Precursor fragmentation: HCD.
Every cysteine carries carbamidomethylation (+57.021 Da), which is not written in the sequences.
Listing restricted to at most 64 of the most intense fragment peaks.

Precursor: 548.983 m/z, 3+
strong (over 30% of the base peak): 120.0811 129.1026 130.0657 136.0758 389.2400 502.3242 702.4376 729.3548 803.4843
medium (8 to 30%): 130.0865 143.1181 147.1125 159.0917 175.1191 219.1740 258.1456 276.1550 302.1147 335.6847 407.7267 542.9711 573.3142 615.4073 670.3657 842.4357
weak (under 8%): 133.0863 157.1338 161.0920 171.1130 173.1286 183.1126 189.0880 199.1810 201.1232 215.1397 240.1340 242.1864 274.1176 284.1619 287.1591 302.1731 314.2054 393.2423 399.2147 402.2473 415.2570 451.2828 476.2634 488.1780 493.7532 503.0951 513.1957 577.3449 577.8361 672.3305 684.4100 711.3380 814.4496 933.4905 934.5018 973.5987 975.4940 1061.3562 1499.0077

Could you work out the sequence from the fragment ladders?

Given a precursor m/z of 548.983 and a charge of 3+, the neutral mass equals 1643.927 Da.

y series | from C-terminus | start H2O + H+ (19.018):
y1 147.1125: +128.0947 = K
y2 276.1550: +129.0425 = E
y3 389.2400: +113.0850 = L/I
y4 502.3242: +113.0842 = L/I
y5 615.4073: +113.0831 = L/I
y6 702.4376: +87.0303 = S
y7 803.4843: +101.0467 = T
y9 973.5987: +170.1144 = possibly A + V, or G + L/I
Gap between the last y ion and the whole peptide (MH+): 671.34 = unidentified residues

The b ladder begins at 1.007 (a proton) and is read from the N-terminus:
b2 242.1864: +241.1791 = possibly K + L/I
b(n) 672.3305: +430.1441 = unidentified residues
b(n) 729.3548: +57.0243 = G
b(n) 842.4357: +113.0809 = L/I

Reading, N- to C-terminus: (241.1791 Da)(430.1441 Da)GLTSLLLEK (unresolved stretches are given as masses). I and L are not distinguished.

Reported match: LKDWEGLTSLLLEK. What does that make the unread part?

241.1791: LK, 241.179 by calculation
430.1441: DWE, 430.149 by calculation
Peptide mass: 1643.913 Da (calculated).

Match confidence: 99%
Fragment matches: 147.1125: y1, 276.1550: y2, 389.2400: y3, 502.3242: y4, 615.4073: y5, 702.4376: y6, 803.4843: y7, 402.2473: y7++, 973.5987: y9, 242.1864: b2, 672.3305: b5, 729.3548: b6, 842.4357: b7, 129.1026: y1-H2O, 130.0865: y1-NH3, 258.1456: y2-H2O, 130.0657: y2-NH3++, 393.2423: y7-H2O++, 711.3380: b6-H2O, 814.4496: a7, 542.9711: precursor-H2O+++, 143.1181: internal-GL-CO, 161.0920: internal-TS-CO, 171.1130: internal-GL, 173.1286: internal-SL-CO, 183.1126: internal-SL-H2O, 189.0880: internal-TS, 201.1232: internal-SL, 215.1397: internal-LT, 274.1176: internal-DW-CO, 284.1619: internal-LTS-H2O, 302.1147: internal-DW, 302.1731: internal-LTS, 314.2054: internal-SLL, 415.2570: internal-LTSL, 488.1780: internal-DWEG, 159.0917: imm. W